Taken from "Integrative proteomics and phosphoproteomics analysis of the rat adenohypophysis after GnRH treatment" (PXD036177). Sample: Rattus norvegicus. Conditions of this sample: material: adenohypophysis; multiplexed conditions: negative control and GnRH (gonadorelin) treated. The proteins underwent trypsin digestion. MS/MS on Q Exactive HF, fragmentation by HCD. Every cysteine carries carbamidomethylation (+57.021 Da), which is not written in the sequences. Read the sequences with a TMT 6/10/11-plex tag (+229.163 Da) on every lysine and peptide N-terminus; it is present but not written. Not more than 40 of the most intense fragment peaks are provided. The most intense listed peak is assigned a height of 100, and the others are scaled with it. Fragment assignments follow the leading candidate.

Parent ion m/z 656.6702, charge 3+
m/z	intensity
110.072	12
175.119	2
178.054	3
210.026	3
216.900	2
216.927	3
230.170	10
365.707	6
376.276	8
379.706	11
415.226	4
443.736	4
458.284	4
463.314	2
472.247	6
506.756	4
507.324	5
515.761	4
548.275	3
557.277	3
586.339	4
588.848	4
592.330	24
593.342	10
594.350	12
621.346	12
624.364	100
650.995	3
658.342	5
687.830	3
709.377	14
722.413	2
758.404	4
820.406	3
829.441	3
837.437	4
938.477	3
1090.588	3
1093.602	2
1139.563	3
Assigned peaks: 376.28 is y1 | 594.35 is y3 | 709.38 is y4 | 837.44 is y5 | 938.48 is y6 | 1139.56 is y9 | 458.28 is b2 | 621.35 is b3 | 758.40 is b4 | 379.71 is b4(2+) | 829.44 is b5 | 415.23 is b5(2+) | 443.74 is b6(2+) | 472.25 is b7(2+) | 515.76 is b8(2+) | 687.83 is b11(2+) | 820.41 is y5-17 | 506.76 is b8-18(2+) | 557.28 is b9-18(2+) | 651.00 is precursor-17(3+) | 110.07 is immonium H | 230.17 is intact tag
Sequence: VEYHAGGSTQN[Deamidated]SMK (99%)
Elemental formula: C78[13C]8H136N20[15N]2O28S
Monoisotopic mass: 1966.9824 Da
Precursor mass error: +3.2 ppm
Matched intensity: 42%
Bond coverage: 11 of 13
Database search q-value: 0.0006
Source protein: Adenosine kinase (Adk, Q64640)
Position in protein: 74-87
Observed mass: 1966.989 Da